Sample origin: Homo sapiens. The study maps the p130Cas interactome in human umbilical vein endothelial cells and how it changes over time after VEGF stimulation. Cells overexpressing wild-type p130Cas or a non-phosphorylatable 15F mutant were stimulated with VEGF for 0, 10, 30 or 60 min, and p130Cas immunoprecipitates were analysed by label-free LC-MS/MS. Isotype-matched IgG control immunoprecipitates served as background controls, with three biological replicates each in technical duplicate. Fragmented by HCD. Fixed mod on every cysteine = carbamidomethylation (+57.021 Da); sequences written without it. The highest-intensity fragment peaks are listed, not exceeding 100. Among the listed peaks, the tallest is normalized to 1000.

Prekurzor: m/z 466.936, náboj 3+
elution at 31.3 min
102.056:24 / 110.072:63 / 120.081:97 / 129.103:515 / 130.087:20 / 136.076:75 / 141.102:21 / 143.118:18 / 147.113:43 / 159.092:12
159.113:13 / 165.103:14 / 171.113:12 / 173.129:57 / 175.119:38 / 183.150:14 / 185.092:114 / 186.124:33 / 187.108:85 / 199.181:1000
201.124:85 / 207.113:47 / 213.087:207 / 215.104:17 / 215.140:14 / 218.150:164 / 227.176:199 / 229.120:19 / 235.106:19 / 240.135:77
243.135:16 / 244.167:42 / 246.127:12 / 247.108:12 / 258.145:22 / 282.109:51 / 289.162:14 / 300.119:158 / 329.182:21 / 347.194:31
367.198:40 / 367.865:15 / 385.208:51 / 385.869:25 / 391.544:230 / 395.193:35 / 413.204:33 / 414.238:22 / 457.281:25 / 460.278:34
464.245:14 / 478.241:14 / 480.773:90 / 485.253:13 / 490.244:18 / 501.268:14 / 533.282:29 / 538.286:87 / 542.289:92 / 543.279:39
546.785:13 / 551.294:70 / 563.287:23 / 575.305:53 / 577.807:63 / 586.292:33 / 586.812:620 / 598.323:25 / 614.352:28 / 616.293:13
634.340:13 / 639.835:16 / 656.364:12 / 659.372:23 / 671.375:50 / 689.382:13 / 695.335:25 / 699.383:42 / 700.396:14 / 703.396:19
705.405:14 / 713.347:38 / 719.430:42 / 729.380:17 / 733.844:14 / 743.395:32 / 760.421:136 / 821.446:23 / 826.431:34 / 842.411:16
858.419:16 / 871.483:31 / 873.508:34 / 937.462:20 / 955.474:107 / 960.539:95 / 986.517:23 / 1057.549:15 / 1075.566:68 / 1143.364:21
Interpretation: LIPDSIGKDIEKA, probability 99%
Formula: C62H107N15O21; Theoretical neutral mass: 1397.7766 Da; Explained intensity: 61%; Bonds covered: 10 of 12; Observed mass: 1397.786 Da
Annotation: 199.181 -> a2; 586.812 -> y11²⁺; 391.544 -> y11³⁺; 213.087 -> internal PD; 227.176 -> b2; 218.150 -> y2; 300.119 -> internal PDS; 760.421 -> y7; 185.092 -> internal PD-CO; 960.539 -> y9; 480.773 -> y9²⁺; 538.286 -> y10²⁺; 201.124 -> y2-NH3; 240.135 -> internal EK-H2O; 1075.566 -> y10; 577.807 -> y11-H2O²⁺; 575.305 -> y5; 282.109 -> internal PDS-H2O; 460.278 -> y4; 873.508 -> y8; 413.204 -> internal IPDS; 186.124 -> internal GK; 743.395 -> y7-NH3; 347.194 -> y3; 598.323 -> internal PDSIGK; 102.056 -> imm E; 258.145 -> internal EK; 414.238 -> internal IGKD; 329.182 -> y3-H2O; 229.120 -> internal DI; 703.396 -> y6; 143.118 -> internal IG-CO; 243.135 -> internal IE; 1057.549 -> y10-H2O; 215.140 -> internal IE-CO; 171.113 -> internal IG